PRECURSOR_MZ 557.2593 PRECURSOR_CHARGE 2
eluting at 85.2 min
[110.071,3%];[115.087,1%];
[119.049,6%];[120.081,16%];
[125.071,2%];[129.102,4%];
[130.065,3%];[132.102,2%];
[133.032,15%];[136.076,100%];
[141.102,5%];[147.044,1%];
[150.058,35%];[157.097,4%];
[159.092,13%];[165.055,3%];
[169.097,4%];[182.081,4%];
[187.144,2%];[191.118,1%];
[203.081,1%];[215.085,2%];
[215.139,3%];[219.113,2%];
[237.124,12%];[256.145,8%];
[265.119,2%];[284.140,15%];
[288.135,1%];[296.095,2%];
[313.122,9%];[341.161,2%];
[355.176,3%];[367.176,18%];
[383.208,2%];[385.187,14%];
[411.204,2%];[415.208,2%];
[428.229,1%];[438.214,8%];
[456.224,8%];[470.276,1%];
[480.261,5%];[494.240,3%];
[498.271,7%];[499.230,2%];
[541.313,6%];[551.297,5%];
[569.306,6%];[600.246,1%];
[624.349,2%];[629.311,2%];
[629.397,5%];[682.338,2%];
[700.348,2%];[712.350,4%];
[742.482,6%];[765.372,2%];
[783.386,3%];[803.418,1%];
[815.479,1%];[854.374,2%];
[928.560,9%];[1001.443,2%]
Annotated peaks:
150.058	y1
313.122	y2
169.097	b2
355.176	b3
456.224	b4
569.306	b5
700.348	b6
438.214	b4-H2O
551.297	b5-H2O
682.338	b6-H2O
783.386	b7-H2O
141.102	a2
428.229	a4
541.313	a5
187.144	internal TL-CO
215.139	internal TL
237.124	internal TY-CO
256.145	internal PW-CO
265.119	internal TY
284.140	internal PW
288.135	internal WT
367.176	internal PWT-H2O
385.187	internal PWT
498.271	internal PWTL
629.311	internal PWTLM
136.076	imm. Y
159.092	imm. W
Peptide call: APWTLMTYM - almost certain, 99%
PTMs: none | Error: +0.5 ppm | Share of listed intensity explained: 70% | Cleavages seen: 7 of 8 | Source protein: Uroporphyrinogen decarboxylase (UROD, P06132) | Position in protein: 157-165 | Order taken from the database: A1-P2

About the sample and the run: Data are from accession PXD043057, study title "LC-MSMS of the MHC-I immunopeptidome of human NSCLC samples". Material from Homo sapiens was analysed. The sample: material: lung tumor tissue; clinical group: non-small cell lung carcinoma; extract: MHC class I immunoprecipitation (W6/32), eluted peptides. The peptides were analyzed without enzymatic digestion. Analysis was carried out on orbitrap.